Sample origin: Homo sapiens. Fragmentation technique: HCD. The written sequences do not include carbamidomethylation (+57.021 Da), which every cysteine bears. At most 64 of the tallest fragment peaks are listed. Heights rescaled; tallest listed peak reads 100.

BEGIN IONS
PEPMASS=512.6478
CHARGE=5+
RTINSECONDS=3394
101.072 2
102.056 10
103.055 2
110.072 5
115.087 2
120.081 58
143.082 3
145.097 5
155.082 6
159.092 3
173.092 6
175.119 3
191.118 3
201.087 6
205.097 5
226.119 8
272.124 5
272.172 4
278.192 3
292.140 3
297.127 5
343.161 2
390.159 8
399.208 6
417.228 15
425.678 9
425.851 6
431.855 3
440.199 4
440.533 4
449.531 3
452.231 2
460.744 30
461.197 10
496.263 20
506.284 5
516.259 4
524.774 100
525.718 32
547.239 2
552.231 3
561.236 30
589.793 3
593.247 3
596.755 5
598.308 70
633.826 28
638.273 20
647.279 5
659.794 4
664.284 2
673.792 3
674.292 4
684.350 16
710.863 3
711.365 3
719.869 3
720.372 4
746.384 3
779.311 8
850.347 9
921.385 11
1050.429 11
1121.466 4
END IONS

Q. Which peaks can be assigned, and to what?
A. 175.119 y_1+, 272.172 y_2+, 506.284 y_4+, 417.228 y_8++, 460.744 y_9++, 496.263 y_10++, 524.774 y_11++, 598.308 y_12++, 399.208 y_12+++, 633.826 y_13++, 684.350 y_14++, 719.869 y_15++, 155.082 b_2+, 292.140 b_3+, 593.247 b_5+, 297.127 b_5++, 664.284 b_6+, 779.311 b_7+, 390.159 b_7++, 850.347 b_8+, 425.678 b_8++, 921.385 b_9+, 461.197 b_9++, 1050.429 b_10+, 525.718 b_10++, 1121.466 b_11+, 561.236 b_11++, 596.755 b_12++, 647.279 b_13++, 452.231 y_9-NH3++, 516.259 y_11-NH3++, 589.793 y_12-NH3++, 710.863 y_15-H2O++, 746.384 y_16-H2O++, 552.231 b_11-H2O++, 638.273 b_13-H2O++, 673.792 b_14-H2O++, 115.087 internal-AA-CO, 143.082 internal-AA, 145.097 internal-AT-CO, 173.092 internal-AT, 201.087 internal-AE, 205.097 internal-FG, 272.124 internal-AAE, 343.161 internal-AAEA, 102.056 imm E, 110.072 imm H, 120.081 imm F, 159.092 imm W, 674.292 b_14-H2O++ isotope, 711.365 y_15-H2O++ isotope, 720.372 y_15++ isotope

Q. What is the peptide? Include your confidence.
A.
#1 PGHWDADAAEAATAFGASGGGRPHPR | 0.90

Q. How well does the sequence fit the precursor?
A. The calculated m/z is 512.6433, so the error is +8.9 ppm.

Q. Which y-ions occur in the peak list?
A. y1, y2, y4, y8, y9, y10, y11, y12, y13, y14 and y15.